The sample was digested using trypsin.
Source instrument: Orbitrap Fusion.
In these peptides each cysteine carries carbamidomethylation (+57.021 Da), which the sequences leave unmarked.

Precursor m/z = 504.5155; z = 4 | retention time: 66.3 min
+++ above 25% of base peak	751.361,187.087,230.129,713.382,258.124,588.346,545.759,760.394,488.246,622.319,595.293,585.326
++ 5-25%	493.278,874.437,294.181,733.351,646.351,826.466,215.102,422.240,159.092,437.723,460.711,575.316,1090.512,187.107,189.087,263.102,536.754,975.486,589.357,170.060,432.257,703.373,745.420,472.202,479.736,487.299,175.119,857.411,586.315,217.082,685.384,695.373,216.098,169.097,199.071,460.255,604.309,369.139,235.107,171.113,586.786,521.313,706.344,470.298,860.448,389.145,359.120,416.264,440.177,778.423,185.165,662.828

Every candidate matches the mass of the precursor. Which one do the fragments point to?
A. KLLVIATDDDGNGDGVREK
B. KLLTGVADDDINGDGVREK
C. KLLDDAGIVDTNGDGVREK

Candidate C.

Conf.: near certain
Annotated peaks: b7 at 713.382, y5 at 588.346, y10^2 at 545.759, y7 at 760.394, y9^2 at 488.246, y11^2 at 595.293, b5 at 585.326, y8 at 874.437, b8 at 826.466, y8^2 at 437.723, y10 at 1090.512, y10-18^2 at 536.754, y9 at 975.486, y3 at 432.257, y6 at 703.373, y9-17^2 at 479.736, y8-17 at 857.411, a7 at 685.384, b7-18 at 695.373, y11-17^2 at 586.786, b4 at 470.298, int DDAG at 359.120